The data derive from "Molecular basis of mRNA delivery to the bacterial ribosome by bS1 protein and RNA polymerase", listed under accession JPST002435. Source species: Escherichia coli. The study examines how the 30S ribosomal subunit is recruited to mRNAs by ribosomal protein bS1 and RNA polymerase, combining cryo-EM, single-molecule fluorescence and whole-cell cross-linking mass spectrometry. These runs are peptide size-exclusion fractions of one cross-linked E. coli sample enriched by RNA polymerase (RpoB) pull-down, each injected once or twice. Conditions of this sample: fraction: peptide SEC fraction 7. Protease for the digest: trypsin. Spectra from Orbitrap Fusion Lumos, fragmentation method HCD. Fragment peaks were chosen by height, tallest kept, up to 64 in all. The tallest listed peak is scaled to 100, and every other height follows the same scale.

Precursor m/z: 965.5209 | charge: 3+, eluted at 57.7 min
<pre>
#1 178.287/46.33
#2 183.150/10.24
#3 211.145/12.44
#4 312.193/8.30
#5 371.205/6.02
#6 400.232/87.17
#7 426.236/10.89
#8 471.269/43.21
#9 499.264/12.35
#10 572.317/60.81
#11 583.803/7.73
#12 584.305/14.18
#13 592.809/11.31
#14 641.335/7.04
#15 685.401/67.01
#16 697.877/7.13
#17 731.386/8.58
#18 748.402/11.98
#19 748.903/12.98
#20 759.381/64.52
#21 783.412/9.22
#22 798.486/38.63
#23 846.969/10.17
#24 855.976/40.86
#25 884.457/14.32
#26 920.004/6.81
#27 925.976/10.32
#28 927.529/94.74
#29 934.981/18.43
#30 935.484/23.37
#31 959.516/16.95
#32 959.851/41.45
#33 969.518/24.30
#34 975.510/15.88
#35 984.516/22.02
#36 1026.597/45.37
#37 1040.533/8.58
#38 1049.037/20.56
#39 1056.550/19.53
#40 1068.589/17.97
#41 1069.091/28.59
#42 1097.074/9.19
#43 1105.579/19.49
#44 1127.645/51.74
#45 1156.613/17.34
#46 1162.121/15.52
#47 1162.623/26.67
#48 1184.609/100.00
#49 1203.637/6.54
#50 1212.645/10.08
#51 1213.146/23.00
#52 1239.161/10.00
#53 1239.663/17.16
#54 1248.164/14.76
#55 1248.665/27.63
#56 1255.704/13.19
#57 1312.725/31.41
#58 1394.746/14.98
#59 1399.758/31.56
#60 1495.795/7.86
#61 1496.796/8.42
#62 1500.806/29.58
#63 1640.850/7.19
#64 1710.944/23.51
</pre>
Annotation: 400.232 is y4, 471.269 is y5, 572.317 is y6, 685.401 is y7, 798.486 is y8, 927.529 is y9, 1026.597 is y10, 1127.645 is y11, 1255.704 is y12, 1312.725 is y13, 1399.758 is y14, 1500.806 is y15, 1710.944 is y17, 855.976 is y17 2+, 920.004 is y18 2+, 1068.589 is y21 2+, 371.205 is b3, 499.264 is b4, 759.381 is b6, 969.518 is b8, 1056.550 is b9, 1184.609 is b10, 592.809 is b10 2+, 641.335 is b11 2+, 1394.746 is b12, 697.877 is b12 2+, 1495.795 is b13, 748.402 is b13 2+, 884.457 is b16 2+, 934.981 is b17 2+, 984.516 is b18 2+, 1049.037 is b19 2+, 1105.579 is b20 2+, 1162.121 is b21 2+, 1212.645 is b22 2+, 1248.164 is b23 2+, 846.969 is y17-H2O 2+, 583.803 is b10-H2O 2+, 925.976 is b17-H2O 2+, 975.510 is b18-H2O 2+, 1040.533 is b19-NH3 2+, 1097.074 is b20-NH3 2+, 1203.637 is b22-H2O 2+, 1239.161 is b23-H2O 2+, 731.386 is a6, 1156.613 is a10, 959.516 is prec-H2O 3+, 959.851 is prec-NH3 3+, 183.150 is int. PL-CO, 211.145 is int. PL, 312.193 is int. PLT, 426.236 is int. PLSQ, 584.305 is int. PLTSGQ, 748.903 is b13 2+ iso1, 935.484 is b17 2+ iso1, 1069.091 is y21 2+ iso1, 1162.623 is b21 2+ iso1, 1213.146 is b22 2+ iso1, 1239.663 is b23-H2O 2+ iso1, 1248.665 is b23 2+ iso1, 1496.796 is b13 iso1
Putative peptide: VDRQPYPLSQPLTSGQTVEIITAPGAR
Estimated confidence: 99%
Chemical formula: C127H208N36O41 | Theoretical neutral mass: 2893.5298 Da | Mass error: +3.8 ppm | Backbone bonds with an ion: 19 of 26 | From protein: Guanosine-3',5'-bis(diphosphate) 3'-pyrophosphohydrolase (spoT, P0AG25) | Taxon: Escherichia coli | Neutral mass: 2893.541 Da | Order taken from the database: V1-R3, P5-Y6, P7-L8, P24-R27